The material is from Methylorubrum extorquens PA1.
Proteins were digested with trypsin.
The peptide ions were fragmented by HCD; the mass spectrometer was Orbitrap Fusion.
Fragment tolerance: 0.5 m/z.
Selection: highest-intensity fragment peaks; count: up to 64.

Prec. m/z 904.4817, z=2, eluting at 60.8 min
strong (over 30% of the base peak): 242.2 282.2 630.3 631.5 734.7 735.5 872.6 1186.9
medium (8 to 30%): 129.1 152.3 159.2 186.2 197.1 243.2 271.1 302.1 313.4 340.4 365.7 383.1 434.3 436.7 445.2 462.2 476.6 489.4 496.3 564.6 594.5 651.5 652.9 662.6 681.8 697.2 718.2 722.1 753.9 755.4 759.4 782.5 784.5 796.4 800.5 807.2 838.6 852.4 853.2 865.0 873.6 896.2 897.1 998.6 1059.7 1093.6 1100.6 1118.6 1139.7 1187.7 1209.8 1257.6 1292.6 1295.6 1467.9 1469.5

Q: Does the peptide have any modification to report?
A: Negative.

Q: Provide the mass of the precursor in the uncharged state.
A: Subtract 1.00728 from the m/z and multiply the result by 2: 1806.949 Da.

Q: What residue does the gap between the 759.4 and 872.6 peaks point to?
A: That is a gap of 113.2, so it matches leucine or isoleucine (L/I) (residue mass 113.1).

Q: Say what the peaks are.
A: {"b3": 242.2, "a4": 313.4, "y4": 462.2, "a7": 594.5, "y6": 630.3, "y14(2+)": 734.7, "y7": 759.4, "y8": 872.6, "y8 13C": 873.6, "y11": 1186.9, "y11 13C": 1187.7, "y14": 1467.9}

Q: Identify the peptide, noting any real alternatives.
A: AAVVPLAQGELEPASAER
Estimated probability: 99%

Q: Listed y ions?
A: y4, y6, y7, y8, y11 and y14.

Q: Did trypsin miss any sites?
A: Missed cleavages: none.

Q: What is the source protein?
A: DNA mismatch repair protein MutS (mutS, A0AAX3WD35), residues 228 to 245.